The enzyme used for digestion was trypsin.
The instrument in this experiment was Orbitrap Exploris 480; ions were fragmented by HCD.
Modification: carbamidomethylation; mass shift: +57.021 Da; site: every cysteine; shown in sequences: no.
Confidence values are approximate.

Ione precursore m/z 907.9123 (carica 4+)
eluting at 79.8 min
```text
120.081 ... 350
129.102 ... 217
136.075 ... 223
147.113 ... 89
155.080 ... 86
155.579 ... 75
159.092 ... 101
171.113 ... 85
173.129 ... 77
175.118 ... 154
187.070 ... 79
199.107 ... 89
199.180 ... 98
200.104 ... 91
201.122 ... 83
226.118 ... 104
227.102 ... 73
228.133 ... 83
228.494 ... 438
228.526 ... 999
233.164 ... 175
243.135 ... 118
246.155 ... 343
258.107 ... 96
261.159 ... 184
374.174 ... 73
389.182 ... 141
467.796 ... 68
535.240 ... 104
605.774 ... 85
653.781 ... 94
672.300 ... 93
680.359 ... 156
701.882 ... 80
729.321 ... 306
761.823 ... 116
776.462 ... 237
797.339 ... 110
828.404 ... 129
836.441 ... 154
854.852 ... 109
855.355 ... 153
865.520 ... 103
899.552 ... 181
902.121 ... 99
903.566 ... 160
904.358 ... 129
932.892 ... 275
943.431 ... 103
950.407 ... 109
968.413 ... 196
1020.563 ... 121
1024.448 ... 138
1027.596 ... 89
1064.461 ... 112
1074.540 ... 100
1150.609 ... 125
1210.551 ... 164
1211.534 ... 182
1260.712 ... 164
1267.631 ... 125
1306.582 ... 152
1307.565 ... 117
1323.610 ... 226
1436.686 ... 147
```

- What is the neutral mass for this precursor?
  In daltons, 3627.620, from (m/z − 1.00728) × 4.

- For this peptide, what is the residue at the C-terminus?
  Residue: arginine (R).

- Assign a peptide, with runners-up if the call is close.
  FLN[Deamidated]EHPGGEEVLLEQAGVDASESFEDVGHSSDAR
Match probability: 85%

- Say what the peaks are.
  175.118 y1 +R, 246.155 y2 +A, 535.240 y5 +SSD, 672.300 y6 +H, 729.321 y7 +G, 828.404 y8 +V, 943.431 y9 +D, 1306.582 y12 +SFE, 653.781 y12^2, 761.823 y14^2 +SE, 797.339 y15^2 +A, 854.852 y16^2 +D, 932.892 y18^2 +GV, 968.413 y19^2 +A, 261.159 b2 +FL, 1210.551 b11, 605.774 b11^2, 1323.610 b12 +L, 1436.686 b13 +L, 233.164 a2, 228.133 int. AGV, 120.081 F immonium, 855.355 y16^2 13C

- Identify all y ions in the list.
  y1, y2, y5, y6, y7, y8, y9, y12, y14, y15, y16, y18 and y19.

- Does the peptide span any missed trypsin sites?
  No site was missed.